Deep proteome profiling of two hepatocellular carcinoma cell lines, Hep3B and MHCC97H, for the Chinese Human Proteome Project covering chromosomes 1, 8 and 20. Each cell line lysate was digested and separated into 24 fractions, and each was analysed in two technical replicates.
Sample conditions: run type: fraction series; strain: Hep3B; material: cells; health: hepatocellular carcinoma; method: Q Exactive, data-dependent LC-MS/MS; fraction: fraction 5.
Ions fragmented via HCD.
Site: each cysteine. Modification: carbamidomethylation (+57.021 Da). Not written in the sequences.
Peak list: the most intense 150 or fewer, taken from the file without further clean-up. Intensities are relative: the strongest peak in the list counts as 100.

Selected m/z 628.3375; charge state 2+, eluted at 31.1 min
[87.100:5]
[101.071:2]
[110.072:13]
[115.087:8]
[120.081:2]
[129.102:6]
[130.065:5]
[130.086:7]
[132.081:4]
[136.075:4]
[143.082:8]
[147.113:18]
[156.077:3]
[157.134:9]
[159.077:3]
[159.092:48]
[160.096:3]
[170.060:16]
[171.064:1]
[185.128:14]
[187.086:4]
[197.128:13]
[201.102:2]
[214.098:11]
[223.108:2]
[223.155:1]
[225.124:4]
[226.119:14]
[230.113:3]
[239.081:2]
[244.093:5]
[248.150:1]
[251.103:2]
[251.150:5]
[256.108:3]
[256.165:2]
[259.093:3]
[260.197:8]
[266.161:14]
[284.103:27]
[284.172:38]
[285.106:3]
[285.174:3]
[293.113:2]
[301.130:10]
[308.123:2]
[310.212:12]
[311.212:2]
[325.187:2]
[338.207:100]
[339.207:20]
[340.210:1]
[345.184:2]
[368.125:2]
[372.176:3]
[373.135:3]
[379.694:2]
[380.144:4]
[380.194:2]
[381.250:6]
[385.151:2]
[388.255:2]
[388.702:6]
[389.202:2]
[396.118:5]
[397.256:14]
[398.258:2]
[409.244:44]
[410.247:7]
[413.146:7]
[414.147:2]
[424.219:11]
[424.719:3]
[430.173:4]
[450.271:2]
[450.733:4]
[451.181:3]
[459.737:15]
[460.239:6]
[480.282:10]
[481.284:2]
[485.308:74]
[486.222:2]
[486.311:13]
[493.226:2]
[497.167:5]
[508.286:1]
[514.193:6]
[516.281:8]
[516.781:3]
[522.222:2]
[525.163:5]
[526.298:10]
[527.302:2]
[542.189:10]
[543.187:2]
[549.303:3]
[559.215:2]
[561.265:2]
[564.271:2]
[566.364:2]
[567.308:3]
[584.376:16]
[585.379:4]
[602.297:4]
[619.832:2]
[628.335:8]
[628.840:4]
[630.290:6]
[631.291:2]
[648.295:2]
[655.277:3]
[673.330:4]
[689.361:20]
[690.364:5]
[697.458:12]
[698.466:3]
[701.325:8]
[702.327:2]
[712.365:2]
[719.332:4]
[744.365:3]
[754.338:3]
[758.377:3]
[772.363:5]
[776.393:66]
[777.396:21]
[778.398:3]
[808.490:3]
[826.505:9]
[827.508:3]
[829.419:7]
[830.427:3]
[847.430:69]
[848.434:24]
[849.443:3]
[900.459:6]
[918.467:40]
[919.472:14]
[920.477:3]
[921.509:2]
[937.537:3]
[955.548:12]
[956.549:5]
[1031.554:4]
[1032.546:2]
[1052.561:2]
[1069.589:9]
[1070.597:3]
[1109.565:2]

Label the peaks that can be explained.
147.113 -> y1; 284.172 -> y2; 397.256 -> y3; 526.298 -> y4; 689.361 -> y5; 345.184 -> y5(2+); 776.393 -> y6; 388.702 -> y6(2+); 847.430 -> y7; 424.219 -> y7(2+); 918.467 -> y8; 459.737 -> y8(2+); 1031.554 -> y9; 516.281 -> y9(2+); 225.124 -> b2; 338.207 -> b3; 409.244 -> b4; 480.282 -> b5; 567.308 -> b6; 1109.565 -> b10; 129.102 -> y1-H2O; 130.086 -> y1-NH3; 266.161 -> y2-H2O; 508.286 -> y4-H2O; 758.377 -> y6-H2O; 379.694 -> y6-H2O(2+); 829.419 -> y7-H2O; 900.459 -> y8-H2O; 450.733 -> y8-H2O(2+); 549.303 -> b6-H2O; 712.365 -> b7-H2O; 197.128 -> a2; 310.212 -> a3; 381.250 -> a4; 628.335 -> precursor(2+); 115.087 -> internal-AA-CO; 143.082 -> internal-AA; 157.134 -> internal-LA-CO; 159.077 -> internal-AS; 185.128 -> internal-LA; 223.108 -> internal-SY-CO; 223.155 -> internal-LH-CO; 230.113 -> internal-AAS; 251.103 -> internal-SY; 251.150 -> internal-LH; 256.165 -> internal-LAA; 293.113 -> internal-YE; 380.144 -> internal-SYE; 380.194 -> internal-ELH; 451.181 -> internal-ASYE; 493.226 -> internal-SYEL; 101.071 -> Q immonium; 110.072 -> H immonium; 136.075 -> Y immonium; 285.174 -> y2 M+1; 339.207 -> b3 M+1; 340.210 -> b3 M+2; 389.202 -> y6(2+) M+1; 398.258 -> y3 M+1; 410.247 -> b4 M+1; 424.719 -> y7(2+) M+1; 460.239 -> y8(2+) M+1; 481.284 -> b5 M+1; 516.781 -> y9(2+) M+1; 527.302 -> y4 M+1; 628.840 -> precursor(2+) M+1; 690.364 -> y5 M+1; 777.396 -> y6 M+1; 778.398 -> y6 M+2; 830.427 -> y7-H2O M+1; 848.434 -> y7 M+1; 849.443 -> y7 M+2; 919.472 -> y8 M+1; 920.477 -> y8 M+2

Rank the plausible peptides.
[-17.0265]-QILAASYELHK
Reliability: confident, 99%
Likely interfering peptide: WNEEIVPQIK [z=2] - 260.197 -> y2; 301.130 -> b2; 388.255 -> y3; 430.173 -> b3; 485.308 -> y4; 559.215 -> b4; 584.376 -> y5; 697.458 -> y6; 826.505 -> y7; 955.548 -> y8; 1069.589 -> y9